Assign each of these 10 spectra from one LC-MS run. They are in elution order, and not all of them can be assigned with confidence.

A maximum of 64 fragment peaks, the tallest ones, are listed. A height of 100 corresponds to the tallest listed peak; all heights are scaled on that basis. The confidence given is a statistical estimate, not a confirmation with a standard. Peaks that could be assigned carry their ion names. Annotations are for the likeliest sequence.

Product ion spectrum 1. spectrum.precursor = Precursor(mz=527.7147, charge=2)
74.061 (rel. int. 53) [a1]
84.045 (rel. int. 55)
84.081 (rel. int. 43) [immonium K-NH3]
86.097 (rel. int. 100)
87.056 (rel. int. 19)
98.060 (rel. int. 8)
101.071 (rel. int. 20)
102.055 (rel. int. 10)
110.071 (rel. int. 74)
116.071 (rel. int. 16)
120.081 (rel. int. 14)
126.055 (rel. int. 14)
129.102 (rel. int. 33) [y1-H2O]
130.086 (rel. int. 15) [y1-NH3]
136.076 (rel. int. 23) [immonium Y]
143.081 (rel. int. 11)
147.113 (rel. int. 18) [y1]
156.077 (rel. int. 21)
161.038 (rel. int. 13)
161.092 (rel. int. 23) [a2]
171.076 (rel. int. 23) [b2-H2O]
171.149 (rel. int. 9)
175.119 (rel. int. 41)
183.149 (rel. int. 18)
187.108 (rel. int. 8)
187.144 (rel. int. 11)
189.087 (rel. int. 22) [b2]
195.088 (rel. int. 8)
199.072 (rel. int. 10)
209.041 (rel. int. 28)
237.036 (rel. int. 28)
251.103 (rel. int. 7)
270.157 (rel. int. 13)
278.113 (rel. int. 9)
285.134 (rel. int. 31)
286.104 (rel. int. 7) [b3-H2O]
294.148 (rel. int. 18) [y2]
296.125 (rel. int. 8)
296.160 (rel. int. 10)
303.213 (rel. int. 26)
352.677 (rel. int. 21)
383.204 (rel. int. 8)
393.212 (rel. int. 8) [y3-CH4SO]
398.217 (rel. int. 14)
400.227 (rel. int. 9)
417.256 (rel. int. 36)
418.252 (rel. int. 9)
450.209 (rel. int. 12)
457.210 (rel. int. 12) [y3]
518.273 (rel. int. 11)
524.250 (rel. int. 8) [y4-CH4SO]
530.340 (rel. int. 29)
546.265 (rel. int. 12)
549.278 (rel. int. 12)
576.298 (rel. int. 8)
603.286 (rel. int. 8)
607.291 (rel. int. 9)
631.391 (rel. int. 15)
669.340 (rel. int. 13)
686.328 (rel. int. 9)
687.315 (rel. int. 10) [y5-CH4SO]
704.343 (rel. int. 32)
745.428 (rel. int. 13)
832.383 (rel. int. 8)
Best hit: TSDYMYM(+15.99)K
Match probability: 0.60
Other contenders: none of these, 0.40
Precursor neutral mass: 1053.415 Da

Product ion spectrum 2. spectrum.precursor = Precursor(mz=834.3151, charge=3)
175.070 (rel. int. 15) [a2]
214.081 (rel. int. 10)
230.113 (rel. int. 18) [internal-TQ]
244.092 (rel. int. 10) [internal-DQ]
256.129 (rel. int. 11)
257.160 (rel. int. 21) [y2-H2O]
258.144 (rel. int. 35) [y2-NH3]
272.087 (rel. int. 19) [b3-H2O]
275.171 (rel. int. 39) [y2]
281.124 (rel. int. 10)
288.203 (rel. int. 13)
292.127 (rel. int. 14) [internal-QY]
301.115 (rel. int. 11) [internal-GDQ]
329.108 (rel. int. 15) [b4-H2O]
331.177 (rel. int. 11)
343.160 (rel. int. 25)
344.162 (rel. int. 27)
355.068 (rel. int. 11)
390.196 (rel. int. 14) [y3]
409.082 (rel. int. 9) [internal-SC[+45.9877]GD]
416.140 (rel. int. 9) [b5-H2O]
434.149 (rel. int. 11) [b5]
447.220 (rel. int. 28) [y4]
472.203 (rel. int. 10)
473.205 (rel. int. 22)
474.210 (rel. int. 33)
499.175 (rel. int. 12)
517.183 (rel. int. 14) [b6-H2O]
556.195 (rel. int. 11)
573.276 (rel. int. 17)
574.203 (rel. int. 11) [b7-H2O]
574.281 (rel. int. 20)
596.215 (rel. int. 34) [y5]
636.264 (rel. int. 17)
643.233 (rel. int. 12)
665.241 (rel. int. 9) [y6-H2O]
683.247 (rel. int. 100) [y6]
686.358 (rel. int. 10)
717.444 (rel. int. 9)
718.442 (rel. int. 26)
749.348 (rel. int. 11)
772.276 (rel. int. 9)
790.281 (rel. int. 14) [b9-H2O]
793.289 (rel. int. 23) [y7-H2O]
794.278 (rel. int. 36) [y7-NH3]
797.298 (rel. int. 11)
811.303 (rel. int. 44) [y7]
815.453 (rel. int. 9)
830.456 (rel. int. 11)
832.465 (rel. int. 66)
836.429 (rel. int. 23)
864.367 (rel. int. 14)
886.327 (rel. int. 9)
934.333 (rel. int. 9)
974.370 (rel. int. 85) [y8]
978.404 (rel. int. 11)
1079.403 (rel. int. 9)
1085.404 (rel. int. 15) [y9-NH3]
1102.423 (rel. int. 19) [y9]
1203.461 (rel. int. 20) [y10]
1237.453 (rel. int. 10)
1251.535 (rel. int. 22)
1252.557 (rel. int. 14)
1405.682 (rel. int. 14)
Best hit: DSSGSTGSEN[+0.9840]GGSSSTQYQSC[+45.9877]GDQK
Match probability: 0.90
Precursor neutral mass: 2499.923 Da

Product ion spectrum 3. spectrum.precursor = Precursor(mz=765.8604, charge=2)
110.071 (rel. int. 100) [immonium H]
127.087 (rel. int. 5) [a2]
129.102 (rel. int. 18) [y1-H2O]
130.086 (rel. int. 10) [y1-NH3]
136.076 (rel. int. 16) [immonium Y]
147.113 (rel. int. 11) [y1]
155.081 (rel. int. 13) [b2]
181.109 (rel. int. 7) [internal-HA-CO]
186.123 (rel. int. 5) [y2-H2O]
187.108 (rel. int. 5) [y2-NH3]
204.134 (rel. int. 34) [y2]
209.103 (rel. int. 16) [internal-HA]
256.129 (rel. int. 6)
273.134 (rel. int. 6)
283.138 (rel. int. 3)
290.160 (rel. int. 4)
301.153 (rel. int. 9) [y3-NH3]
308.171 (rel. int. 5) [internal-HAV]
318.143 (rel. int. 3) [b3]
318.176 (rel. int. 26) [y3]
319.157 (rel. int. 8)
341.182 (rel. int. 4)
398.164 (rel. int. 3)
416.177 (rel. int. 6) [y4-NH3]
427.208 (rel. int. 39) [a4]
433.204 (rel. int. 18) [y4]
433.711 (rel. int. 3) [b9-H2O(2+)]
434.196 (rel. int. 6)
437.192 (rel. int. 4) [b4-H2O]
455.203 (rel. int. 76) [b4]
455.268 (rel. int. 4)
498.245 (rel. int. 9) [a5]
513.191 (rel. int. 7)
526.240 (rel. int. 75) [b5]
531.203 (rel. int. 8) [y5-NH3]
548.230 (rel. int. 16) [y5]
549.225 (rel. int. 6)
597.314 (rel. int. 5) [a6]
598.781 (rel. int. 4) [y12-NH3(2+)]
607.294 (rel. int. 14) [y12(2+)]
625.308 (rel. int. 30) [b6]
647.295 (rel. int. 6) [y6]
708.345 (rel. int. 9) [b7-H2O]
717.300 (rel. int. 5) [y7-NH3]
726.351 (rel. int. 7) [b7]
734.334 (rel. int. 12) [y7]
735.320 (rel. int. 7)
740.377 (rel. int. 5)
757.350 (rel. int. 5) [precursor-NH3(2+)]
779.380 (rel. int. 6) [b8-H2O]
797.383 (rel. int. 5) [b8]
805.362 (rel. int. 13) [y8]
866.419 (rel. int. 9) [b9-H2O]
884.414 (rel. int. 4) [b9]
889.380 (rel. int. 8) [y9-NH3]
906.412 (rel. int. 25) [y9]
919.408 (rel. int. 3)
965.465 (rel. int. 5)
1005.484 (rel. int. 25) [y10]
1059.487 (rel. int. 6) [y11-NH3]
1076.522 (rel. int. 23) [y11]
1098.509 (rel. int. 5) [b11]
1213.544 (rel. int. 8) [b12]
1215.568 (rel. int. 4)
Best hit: (+26.02)-AGYHAVTASVDDNGK
Match probability: 0.90
Matched intensity: 90%
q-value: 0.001
Precursor neutral mass: 1529.706 Da

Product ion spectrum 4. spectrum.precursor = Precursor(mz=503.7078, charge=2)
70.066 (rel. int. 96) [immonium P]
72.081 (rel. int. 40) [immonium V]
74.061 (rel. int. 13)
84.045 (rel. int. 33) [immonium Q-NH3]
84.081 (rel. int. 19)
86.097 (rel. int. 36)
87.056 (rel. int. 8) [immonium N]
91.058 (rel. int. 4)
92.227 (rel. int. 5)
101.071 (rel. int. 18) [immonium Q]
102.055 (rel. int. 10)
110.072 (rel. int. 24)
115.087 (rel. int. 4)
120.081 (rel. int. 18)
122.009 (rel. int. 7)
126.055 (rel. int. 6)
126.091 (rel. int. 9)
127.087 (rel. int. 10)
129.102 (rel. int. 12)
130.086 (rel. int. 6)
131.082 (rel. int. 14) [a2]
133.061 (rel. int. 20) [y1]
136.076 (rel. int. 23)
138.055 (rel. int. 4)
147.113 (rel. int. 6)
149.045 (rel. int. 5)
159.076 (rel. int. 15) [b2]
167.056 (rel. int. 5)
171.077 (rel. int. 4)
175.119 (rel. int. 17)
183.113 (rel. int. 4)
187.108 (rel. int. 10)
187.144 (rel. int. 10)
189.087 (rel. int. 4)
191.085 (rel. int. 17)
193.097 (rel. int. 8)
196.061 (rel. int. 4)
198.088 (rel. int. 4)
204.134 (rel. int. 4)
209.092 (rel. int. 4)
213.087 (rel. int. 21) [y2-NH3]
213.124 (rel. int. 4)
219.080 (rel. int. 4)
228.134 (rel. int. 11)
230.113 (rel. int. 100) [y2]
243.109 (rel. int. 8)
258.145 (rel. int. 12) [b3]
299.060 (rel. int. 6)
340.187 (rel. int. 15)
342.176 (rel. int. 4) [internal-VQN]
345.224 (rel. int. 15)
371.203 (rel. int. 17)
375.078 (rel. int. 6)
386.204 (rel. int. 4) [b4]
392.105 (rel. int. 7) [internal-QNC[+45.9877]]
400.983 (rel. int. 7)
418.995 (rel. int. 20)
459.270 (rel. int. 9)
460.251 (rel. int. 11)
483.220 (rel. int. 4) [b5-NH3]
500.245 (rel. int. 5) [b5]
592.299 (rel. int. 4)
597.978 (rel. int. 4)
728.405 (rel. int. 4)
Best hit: SAVQNC[+45.9877]QPN
Match probability: 0.85
Other contenders: none of these, 0.15
Precursor neutral mass: 1005.401 Da

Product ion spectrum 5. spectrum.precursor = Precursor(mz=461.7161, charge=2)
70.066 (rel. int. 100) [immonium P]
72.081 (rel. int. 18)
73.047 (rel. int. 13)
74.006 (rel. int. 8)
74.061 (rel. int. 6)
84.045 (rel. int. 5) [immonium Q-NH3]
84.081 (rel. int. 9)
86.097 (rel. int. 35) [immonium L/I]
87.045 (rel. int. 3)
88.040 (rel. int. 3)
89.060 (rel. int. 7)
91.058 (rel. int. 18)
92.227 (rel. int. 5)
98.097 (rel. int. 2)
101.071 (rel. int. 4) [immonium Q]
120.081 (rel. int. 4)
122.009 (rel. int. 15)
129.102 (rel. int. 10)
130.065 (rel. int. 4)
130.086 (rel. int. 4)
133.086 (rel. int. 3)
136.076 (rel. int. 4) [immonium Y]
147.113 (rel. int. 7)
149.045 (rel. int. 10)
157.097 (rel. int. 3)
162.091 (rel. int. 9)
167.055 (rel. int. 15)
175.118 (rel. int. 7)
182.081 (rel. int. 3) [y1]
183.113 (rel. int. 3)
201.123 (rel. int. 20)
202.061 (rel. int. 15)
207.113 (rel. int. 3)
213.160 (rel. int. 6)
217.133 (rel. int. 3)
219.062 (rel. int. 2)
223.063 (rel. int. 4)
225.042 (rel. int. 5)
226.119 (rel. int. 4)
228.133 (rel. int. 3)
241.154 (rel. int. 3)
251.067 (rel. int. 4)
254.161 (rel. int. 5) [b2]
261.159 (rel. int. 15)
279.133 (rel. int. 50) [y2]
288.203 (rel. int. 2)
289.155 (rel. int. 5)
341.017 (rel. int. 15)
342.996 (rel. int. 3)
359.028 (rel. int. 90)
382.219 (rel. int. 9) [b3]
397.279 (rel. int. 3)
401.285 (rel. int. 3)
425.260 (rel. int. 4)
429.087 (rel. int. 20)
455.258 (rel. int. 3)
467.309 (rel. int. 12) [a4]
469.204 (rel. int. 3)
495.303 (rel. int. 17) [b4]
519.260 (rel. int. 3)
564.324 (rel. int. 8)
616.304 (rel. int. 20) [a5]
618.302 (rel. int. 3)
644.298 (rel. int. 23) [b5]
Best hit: RPQLC[+45.9877]PY
Match probability: 0.50
Other contenders: none of these, 0.50
Precursor neutral mass: 921.418 Da

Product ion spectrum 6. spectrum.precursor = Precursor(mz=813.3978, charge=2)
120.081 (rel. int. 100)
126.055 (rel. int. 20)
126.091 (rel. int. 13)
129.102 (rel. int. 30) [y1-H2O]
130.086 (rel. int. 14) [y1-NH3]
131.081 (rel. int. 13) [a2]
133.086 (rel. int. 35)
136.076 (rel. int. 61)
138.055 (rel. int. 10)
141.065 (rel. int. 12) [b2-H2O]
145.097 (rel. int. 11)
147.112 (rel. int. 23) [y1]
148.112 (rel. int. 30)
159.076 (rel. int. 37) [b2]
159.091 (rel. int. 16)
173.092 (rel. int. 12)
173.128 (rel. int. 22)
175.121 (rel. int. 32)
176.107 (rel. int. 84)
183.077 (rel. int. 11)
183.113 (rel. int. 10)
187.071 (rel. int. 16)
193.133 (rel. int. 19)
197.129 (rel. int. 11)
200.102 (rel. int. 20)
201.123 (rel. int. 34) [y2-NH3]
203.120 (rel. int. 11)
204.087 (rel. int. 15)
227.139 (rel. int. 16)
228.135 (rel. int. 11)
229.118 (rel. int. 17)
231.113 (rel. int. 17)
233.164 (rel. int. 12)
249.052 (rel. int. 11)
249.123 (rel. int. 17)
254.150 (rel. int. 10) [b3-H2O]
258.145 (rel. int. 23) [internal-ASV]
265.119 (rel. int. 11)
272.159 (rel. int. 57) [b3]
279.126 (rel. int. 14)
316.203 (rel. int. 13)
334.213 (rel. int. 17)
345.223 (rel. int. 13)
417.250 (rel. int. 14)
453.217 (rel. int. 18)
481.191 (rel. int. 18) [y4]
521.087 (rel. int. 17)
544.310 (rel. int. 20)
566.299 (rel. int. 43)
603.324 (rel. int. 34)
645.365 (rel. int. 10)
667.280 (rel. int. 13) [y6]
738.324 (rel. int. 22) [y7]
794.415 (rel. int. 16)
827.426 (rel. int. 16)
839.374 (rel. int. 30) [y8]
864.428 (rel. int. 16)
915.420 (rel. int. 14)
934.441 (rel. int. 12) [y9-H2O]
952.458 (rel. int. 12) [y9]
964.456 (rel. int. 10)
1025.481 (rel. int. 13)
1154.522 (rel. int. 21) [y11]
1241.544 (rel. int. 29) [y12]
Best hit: SALLSSDITASVNC[+45.9877]AK
Match probability: 0.90
Precursor neutral mass: 1624.781 Da

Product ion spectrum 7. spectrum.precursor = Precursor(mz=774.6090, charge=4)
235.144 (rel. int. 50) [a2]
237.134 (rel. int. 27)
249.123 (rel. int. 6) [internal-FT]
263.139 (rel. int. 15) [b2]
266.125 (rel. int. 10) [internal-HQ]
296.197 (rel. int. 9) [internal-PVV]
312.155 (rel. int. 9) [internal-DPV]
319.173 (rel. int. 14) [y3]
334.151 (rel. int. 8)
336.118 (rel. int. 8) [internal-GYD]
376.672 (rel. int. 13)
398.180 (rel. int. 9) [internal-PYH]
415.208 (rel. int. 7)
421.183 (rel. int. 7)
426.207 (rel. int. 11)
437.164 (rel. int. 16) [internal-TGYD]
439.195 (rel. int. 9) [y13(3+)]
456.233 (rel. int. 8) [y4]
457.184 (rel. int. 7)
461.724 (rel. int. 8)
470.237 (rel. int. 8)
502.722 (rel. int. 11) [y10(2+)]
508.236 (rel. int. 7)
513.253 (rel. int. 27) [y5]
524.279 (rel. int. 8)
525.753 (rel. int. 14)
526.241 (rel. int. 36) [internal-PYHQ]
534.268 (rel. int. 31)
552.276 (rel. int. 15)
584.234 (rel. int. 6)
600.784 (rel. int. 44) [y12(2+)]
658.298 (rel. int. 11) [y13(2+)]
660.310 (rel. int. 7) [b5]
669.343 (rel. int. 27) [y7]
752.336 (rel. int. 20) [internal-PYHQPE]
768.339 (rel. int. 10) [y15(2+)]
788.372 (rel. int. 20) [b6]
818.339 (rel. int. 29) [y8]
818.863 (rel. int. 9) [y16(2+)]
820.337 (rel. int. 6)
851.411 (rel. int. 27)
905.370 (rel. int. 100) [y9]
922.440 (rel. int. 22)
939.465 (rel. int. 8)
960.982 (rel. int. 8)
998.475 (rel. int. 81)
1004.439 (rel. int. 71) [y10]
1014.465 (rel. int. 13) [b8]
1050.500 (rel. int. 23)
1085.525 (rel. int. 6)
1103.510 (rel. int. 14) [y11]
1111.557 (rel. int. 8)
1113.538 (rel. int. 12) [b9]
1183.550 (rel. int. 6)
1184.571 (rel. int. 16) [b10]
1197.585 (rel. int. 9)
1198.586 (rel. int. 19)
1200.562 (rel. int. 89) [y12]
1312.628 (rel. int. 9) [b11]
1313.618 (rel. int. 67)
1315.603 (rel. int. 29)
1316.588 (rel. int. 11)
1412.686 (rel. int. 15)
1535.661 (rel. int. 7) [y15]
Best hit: VYPYHQPEVAQFTGYDPVVSC[+45.9877]GVGHGSR
Match probability: 0.90
Precursor neutral mass: 3094.407 Da

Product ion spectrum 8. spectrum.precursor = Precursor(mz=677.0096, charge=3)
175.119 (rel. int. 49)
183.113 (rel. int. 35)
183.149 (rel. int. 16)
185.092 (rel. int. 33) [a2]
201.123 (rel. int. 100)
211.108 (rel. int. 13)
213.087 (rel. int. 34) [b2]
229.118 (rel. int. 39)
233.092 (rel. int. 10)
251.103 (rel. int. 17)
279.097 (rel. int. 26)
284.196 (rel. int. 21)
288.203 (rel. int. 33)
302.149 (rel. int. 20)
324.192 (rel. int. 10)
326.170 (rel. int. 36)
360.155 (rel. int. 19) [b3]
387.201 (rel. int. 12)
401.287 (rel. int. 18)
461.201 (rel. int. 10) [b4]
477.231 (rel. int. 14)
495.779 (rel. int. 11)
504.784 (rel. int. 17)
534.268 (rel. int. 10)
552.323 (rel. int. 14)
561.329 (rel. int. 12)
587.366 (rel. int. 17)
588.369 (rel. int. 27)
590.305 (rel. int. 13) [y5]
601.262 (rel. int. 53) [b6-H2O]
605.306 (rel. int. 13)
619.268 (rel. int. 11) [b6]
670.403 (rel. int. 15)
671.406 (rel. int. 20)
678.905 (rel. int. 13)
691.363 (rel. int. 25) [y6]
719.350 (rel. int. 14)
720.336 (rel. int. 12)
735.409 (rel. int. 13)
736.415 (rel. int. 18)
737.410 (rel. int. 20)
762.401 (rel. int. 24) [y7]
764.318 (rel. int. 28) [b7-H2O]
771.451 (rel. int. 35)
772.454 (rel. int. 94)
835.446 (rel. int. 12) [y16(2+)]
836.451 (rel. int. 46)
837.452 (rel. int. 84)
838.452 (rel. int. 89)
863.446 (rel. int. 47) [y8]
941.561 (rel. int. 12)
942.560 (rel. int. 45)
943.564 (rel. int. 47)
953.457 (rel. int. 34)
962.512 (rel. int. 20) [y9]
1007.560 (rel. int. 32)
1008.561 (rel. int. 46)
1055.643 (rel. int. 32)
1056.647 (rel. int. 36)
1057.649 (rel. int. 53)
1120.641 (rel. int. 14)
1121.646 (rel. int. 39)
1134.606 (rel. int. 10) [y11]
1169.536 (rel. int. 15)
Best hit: (+26.02)-GEFTGTYITAVTATSNEIK
Match probability: 0.85
Other contenders: none of these, 0.15
Matched intensity: 19%
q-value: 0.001
Precursor neutral mass: 2028.007 Da

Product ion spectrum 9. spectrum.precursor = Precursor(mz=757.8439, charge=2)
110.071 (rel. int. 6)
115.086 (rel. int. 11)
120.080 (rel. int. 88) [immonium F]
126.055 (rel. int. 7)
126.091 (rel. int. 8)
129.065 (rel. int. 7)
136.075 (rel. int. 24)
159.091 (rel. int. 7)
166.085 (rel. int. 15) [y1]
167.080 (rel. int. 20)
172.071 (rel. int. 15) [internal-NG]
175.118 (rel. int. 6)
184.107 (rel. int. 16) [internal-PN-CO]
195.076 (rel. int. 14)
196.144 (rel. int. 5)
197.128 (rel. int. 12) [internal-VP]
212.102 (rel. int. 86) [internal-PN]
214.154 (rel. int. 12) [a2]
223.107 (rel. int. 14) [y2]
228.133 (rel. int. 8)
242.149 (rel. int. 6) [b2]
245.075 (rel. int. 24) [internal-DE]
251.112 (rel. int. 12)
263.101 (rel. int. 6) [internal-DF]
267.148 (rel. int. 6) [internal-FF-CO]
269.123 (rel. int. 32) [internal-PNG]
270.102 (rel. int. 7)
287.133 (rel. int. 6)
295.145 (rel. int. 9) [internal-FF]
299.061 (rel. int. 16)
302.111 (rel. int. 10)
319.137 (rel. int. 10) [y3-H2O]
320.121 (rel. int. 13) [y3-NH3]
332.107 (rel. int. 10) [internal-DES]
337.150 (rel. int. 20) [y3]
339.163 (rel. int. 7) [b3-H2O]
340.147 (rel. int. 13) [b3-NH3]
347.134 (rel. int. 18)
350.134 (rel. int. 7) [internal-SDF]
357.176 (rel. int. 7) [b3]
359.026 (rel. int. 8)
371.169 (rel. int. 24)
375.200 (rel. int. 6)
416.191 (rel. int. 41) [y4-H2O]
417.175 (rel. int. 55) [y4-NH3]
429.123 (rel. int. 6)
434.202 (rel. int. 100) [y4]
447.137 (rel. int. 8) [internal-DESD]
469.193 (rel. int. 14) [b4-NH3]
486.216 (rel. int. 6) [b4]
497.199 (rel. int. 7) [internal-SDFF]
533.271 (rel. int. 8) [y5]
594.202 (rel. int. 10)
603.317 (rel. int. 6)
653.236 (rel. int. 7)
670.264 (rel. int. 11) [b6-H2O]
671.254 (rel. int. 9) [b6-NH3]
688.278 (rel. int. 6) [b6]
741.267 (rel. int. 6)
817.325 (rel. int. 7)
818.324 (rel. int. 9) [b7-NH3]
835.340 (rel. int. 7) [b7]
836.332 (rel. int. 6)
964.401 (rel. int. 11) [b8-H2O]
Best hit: QIDESDFFVPNGF
Match probability: 0.99
Matched intensity: 72%
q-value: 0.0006
Precursor neutral mass: 1513.673 Da
Termini: one end was not made by the enzyme

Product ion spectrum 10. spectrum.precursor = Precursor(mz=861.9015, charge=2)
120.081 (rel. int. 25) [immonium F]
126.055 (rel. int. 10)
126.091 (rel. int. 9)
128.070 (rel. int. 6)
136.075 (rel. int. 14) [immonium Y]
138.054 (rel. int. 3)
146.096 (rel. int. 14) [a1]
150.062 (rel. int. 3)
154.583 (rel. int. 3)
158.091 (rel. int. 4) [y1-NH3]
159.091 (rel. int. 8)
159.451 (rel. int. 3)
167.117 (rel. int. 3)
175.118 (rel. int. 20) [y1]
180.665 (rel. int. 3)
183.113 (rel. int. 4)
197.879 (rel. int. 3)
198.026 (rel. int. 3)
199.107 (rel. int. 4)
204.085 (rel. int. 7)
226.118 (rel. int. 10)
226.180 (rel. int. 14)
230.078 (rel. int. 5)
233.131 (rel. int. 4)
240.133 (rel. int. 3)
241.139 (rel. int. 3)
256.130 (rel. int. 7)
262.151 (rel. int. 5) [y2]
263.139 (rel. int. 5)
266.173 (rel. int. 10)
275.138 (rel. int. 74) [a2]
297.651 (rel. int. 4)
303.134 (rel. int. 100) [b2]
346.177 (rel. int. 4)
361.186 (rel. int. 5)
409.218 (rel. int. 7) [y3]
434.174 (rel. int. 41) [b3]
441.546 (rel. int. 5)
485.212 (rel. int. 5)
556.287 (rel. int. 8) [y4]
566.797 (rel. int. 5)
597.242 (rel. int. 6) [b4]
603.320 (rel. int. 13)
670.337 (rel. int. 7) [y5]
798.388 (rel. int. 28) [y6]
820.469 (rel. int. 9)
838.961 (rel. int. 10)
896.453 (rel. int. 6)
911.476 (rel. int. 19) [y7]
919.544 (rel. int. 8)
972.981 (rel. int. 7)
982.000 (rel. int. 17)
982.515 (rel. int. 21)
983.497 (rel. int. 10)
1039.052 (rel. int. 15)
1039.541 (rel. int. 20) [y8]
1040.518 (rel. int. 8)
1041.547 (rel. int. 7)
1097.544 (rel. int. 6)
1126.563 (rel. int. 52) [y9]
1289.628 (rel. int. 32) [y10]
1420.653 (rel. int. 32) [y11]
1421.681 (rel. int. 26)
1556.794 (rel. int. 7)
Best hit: (+26.02)-FEMYSQIQNFFSR
Match probability: 0.85
Other contenders: none of these, 0.15
Matched intensity: 60%
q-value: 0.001
Precursor neutral mass: 1721.788 Da

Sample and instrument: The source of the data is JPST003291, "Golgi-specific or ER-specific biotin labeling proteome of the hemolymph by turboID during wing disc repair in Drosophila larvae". The specimen is from Drosophila melanogaster. The sample: material: larval hemolymph; genotype: fat body Mgat2-V5-TurboID (Golgi-targeted); treatment: wing disc ablation. Proteolysis was carried out with trypsin. Spectra were recorded on Q Exactive using HCD fragmentation.